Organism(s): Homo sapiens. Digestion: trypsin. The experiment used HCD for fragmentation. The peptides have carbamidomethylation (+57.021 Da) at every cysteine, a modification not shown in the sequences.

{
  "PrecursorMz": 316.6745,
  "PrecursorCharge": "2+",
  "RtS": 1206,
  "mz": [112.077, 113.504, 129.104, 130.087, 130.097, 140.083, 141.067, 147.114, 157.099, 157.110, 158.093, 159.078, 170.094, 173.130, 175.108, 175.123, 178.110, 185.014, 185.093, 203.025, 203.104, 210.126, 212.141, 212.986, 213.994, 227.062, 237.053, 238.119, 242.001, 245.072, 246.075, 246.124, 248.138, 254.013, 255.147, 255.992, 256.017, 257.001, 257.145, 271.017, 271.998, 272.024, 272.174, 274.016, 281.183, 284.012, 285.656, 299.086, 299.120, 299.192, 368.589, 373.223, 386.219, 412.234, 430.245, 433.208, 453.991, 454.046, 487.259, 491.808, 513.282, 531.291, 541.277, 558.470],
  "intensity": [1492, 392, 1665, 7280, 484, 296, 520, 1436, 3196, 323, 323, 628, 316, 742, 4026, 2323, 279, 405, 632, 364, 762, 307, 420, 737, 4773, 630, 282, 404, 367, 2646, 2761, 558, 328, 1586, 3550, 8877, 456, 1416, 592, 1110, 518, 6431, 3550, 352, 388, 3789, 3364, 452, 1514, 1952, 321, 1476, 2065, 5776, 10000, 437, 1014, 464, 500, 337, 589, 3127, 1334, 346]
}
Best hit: TTGTPR, 95%
Modified residues: none; Molecular formula: C25H45N9O10; Calculated monoisotopic mass: 631.3289 Da; Mass error: +8.7 ppm; Intensity explained: 34%; Residues the ladder does not order: none
Peak identities:
m/z 157.110: y1-H2O
m/z 158.093: y1-NH3
m/z 175.108: a2
m/z 175.123: y1
m/z 185.093: b2-H2O
m/z 203.104: b2
m/z 255.147: y2-NH3
m/z 257.145: y5-H2O 2+
m/z 272.174: y2
m/z 373.223: y3
m/z 412.234: y4-H2O
m/z 430.245: y4
m/z 513.282: y5-H2O
m/z 531.291: y5